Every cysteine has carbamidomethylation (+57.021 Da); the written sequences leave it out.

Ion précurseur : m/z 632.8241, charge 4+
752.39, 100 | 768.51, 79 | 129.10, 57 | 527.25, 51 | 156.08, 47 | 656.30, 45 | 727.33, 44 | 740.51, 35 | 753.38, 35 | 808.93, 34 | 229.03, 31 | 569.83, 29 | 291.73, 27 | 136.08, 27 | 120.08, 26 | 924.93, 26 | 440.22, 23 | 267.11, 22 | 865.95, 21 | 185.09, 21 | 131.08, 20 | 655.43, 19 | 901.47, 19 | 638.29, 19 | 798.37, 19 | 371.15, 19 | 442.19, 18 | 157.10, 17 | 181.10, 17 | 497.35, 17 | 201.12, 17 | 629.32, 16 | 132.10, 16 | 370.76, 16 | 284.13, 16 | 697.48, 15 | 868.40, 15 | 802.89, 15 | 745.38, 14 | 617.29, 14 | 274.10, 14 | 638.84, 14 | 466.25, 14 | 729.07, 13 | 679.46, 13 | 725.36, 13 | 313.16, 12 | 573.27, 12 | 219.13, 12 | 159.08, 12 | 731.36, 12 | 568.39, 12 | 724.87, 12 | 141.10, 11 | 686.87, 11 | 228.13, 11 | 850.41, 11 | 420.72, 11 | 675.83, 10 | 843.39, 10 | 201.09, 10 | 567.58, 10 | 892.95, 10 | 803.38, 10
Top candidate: KKIYQNIQDGSLDLNAAESGVQH
Confidence: highly likely
Alternatives: n/a
Formula: C108H174N32O38
Calculated mass: 2527.2667 Da
Matched intensity: 45%
Backbone bonds with an ion: 10 of 22
Protein match: Ras-related protein Rab-14 (RAB14, P61106)
Neutral mass: 2527.267 Da
Order not fixed by the main ion series: I3-D13, G20-V21
Ion assignments:
752.39, 100 (b13²⁺) | 768.51, 79 (unknown) | 129.10, 57 (b2²⁺) | 527.25, 51 (y5) | 156.08, 47 (y1) | 656.30, 45 (y6) | 727.33, 44 (y7) | 740.51, 35 (unknown) | 753.38, 35 (unknown) | 808.93, 34 (b14²⁺) | 229.03, 31 (unknown) | 569.83, 29 (unknown) | 291.73, 27 (unknown) | 136.08, 27 (immonium Y) | 120.08, 26 (unknown) | 924.93, 26 (unknown) | 440.22, 23 (y4) | 267.11, 22 (y2-NH3) | 865.95, 21 (b15²⁺) | 185.09, 21 (unknown) | 131.08, 20 (unknown) | 655.43, 19 (unknown) | 901.47, 19 (b16²⁺) | 638.29, 19 (y6-H2O) | 798.37, 19 (y8) | 371.15, 19 (unknown) | 442.19, 18 (unknown) | 157.10, 17 (int(GV)) | 181.10, 17 (unknown) | 497.35, 17 (unknown) | 201.12, 17 (int(SL)) | 629.32, 16 (unknown) | 132.10, 16 (unknown) | 370.76, 16 (unknown) | 284.13, 16 (y2) | 697.48, 15 (unknown) | 868.40, 15 (y17-H2O²⁺) | 802.89, 15 (unknown) | 745.38, 14 (unknown) | 617.29, 14 (unknown) | 274.10, 14 (int(ESG)) | 638.84, 14 (unknown) | 466.25, 14 (unknown) | 729.07, 13 (unknown) | 679.46, 13 (unknown) | 725.36, 13 (unknown) | 313.16, 12 (unknown) | 573.27, 12 (unknown) | 219.13, 12 (unknown) | 159.08, 12 (unknown) | 731.36, 12 (unknown) | 568.39, 12 (unknown) | 724.87, 12 (unknown) | 141.10, 11 (unknown) | 686.87, 11 (unknown) | 228.13, 11 (int(NI)) | 850.41, 11 (unknown) | 420.72, 11 (unknown) | 675.83, 10 (unknown) | 843.39, 10 (unknown) | 201.09, 10 (int(AE)) | 567.58, 10 (unknown) | 892.95, 10 (unknown) | 803.38, 10 (unknown)

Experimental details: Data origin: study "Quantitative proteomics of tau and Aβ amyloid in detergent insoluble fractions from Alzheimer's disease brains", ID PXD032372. Organism(s): Homo sapiens. Recorded for this sample: material: frontal cortex; clinical group: Alzheimer's disease. Proteins were proteolysed with Lys-N. MS instrument: Orbitrap Eclipse | fragmentation: HCD.